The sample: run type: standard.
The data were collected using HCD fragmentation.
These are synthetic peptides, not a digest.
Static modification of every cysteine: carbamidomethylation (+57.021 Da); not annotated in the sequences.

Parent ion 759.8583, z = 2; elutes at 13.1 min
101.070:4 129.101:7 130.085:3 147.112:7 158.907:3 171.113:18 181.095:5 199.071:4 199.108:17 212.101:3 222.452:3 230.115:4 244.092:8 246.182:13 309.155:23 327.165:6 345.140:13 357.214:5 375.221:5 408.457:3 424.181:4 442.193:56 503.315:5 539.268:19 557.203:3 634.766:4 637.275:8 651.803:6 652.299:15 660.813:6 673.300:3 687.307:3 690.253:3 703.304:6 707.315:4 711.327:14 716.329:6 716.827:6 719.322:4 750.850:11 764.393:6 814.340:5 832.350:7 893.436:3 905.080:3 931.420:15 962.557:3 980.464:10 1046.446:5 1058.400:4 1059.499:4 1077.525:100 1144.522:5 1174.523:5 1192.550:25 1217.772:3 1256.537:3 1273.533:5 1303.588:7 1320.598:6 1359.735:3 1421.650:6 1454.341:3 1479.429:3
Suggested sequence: PTQDPSECTKEVK
Certainty: 99%
Modified residues: only the fixed ones
Molecular formula: C62H103N17O25S
Error: -0.7 ppm
Explained intensity: 81%
Cleavages seen: 11 of 12
Precursor neutral mass: 1517.702 Da
Peak identities: 101.07 = immonium Q | 129.10 = y1-H2O | 130.09 = y1-NH3 | 147.11 = y1 | 171.11 = a2 | 181.10 = b2-H2O | 199.11 = b2 | 212.10 = int(TQ-H2O) | 230.12 = int(TQ) | 244.09 = int(QD) | 246.18 = y2 | 309.16 = b3-H2O | 327.17 = b3 | 345.14 = int(TQD) | 357.21 = y3-H2O | 375.22 = y3 | 424.18 = b4-H2O | 442.19 = b4 | 503.32 = y4 | 539.27 = y9 2+ | 637.28 = b11 2+ | 651.80 = y11-H2O 2+ | 652.30 = y11-NH3 2+ | 660.81 = y11 2+ | 703.30 = int(PSECTK) | 711.33 = y12 2+ | 750.85 = prec-H2O 2+ | 764.39 = y6 | 893.44 = y7 | 980.46 = y8 | 1059.50 = y9-H2O | 1077.53 = y9 | 1174.52 = y10-H2O | 1192.55 = y10 | 1273.53 = b11 | 1303.59 = y11-NH3 | 1320.60 = y11 | 1421.65 = y12